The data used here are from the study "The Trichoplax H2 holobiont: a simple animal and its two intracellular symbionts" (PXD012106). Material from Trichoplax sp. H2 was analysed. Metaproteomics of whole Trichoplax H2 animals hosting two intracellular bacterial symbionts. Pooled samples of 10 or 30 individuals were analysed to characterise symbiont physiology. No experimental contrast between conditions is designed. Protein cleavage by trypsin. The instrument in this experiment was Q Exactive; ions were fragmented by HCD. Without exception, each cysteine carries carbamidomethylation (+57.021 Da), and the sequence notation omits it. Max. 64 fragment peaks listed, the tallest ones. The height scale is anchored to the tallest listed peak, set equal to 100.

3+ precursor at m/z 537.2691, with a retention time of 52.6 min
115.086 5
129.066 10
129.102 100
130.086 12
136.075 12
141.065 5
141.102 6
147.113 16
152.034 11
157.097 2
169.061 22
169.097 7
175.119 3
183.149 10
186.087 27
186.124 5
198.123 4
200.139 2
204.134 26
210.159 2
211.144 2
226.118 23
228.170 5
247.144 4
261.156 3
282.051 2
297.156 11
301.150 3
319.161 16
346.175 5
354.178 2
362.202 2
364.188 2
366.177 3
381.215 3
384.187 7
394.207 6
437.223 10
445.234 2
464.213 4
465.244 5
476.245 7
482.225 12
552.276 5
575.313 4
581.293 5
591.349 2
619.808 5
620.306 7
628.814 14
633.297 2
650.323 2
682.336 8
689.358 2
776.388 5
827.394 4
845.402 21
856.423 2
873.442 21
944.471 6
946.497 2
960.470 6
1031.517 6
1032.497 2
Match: GQPAPQASPSNVNTNK
Conf.: confident
Modifications: none; Elemental formula: C66H108N22O25; Mass error: -0.1 ppm; Share of listed intensity explained: 56%; Bond coverage: 12 of 15; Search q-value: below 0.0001; Protein: RRM domain-containing protein (TRIADDRAFT_54175, B3RRB5); Order not fixed by the main ion series: G1-Q2, P3-A4, P5-Q6
Interpreted peaks:
  129.102 y1-H2O
  130.086 y1-NH3
  147.113 y1
  169.061 b2-NH3
  186.087 b2
  261.156 y2
  297.156 int. QPA
  301.150 int. SNV
  354.178 b4
  362.202 y3
  384.187 int. PQAS
  394.207 int. QPAP
  437.223 y8++
  465.244 int. PAPQA
  476.245 y4
  552.276 int. PAPQAS
  575.313 y5
  619.808 y12-H2O++
  620.306 y12-NH3++
  628.814 y12++
  633.297 b7-NH3
  650.323 b7
  689.358 y6
  776.388 y7
  856.423 y8-NH3
  873.442 y8
  960.470 y9
  1031.517 y10